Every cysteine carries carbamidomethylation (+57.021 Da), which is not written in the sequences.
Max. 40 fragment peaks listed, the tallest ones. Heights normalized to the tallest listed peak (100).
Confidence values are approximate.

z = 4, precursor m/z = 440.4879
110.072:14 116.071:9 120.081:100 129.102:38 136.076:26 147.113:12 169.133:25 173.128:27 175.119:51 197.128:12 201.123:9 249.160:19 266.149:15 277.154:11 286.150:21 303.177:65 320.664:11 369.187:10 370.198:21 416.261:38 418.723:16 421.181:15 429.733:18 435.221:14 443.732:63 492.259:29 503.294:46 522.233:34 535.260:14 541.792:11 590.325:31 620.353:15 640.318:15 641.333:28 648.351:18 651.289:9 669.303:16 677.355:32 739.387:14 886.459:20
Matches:
#1 KSTWHVFPVSSSIQR [confident]
PTMs: none; Chemical formula: C80H123N23O22; Calculated mass: 1757.9213 Da; Precursor error: +0.7 ppm; Bond coverage: 10 of 14; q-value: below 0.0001; Protein match: Inhibin beta A chain (INHBA, P08476); Protein positions: 215-229; Precursor neutral mass: 1757.922 Da; Stretches of unproven order: K1-H5
Fragment matches: 175.12 = y1; 303.18 = y2; 416.26 = y3; 503.29 = y4; 590.33 = y5; 677.36 = y6; 640.32 = b5; 320.66 = b5++; 739.39 = b6; 370.20 = b6++; 886.46 = b7; 443.73 = b7++; 492.26 = b8++; 541.79 = b9++; 286.15 = y2-NH3; 435.22 = b7-NH3++; 169.13 = internal-PV-CO; 173.13 = internal-SI-CO; 197.13 = internal-PV; 201.12 = internal-SI; 110.07 = immonium H; 120.08 = immonium F

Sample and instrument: Origin (species): Homo sapiens. Protease for the digest: trypsin. Spectra were acquired by HCD fragmentation; the instrument was Q Exactive.